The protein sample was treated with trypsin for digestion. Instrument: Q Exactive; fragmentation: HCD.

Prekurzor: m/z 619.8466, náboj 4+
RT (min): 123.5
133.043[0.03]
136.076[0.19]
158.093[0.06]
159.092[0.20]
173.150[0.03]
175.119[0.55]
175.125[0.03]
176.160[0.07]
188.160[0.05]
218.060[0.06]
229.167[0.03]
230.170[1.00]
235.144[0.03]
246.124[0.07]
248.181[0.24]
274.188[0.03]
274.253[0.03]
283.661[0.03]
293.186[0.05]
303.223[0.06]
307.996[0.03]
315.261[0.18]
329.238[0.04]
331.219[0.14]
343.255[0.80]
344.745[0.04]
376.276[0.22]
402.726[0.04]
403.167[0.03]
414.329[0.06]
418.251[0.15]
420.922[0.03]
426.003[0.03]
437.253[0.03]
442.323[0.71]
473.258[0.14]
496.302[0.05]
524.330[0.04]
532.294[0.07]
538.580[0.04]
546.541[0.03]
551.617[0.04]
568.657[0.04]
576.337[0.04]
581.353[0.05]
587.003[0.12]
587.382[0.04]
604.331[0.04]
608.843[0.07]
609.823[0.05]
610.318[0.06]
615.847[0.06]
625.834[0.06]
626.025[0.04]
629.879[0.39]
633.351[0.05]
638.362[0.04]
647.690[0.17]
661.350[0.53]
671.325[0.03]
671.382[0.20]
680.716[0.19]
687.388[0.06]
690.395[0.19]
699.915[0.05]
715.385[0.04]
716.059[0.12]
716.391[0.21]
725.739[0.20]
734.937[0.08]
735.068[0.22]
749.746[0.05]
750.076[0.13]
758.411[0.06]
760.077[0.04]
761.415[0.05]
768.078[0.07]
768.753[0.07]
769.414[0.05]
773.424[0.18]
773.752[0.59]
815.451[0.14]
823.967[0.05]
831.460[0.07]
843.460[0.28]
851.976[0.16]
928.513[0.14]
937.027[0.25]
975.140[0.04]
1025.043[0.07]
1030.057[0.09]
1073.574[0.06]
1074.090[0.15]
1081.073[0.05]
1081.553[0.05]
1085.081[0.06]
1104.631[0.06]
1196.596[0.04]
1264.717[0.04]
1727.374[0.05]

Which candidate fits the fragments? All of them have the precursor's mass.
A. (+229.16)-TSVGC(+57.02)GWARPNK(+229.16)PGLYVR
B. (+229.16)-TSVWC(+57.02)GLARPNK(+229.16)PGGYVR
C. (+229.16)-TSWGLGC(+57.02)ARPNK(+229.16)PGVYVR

C, sequence (+229.16)-TSWGLGC(+57.02)ARPNK(+229.16)PGVYVR. The b and y ions that match come to 11 for A, 12 for B and 20 for C.

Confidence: secure
Annotation: 175.12 y1, 274.19 y2, 437.25 y3, 690.40 y6, 524.33 y7(2+), 581.35 y8(2+), 629.88 y9(2+), 851.98 y13(2+), 937.03 y15(2+), 1073.57 y17(2+), 716.06 y17(3+), 331.22 b1, 418.25 b2, 604.33 b3, 661.35 b4, 831.46 b6, 609.82 b9(2+), 647.69 b14(3+), 680.72 b15(3+), 735.07 b16(3+), 158.09 y1-NH3, 734.94 y11-NH3(2+), 843.46 y13-NH3(2+), 928.51 y15-NH3(2+), 303.22 a1, 576.34 a3, 133.04 imm C(cam), 136.08 imm Y, 159.09 imm W, 230.17 whole tag, 716.39 y17(3+) iso1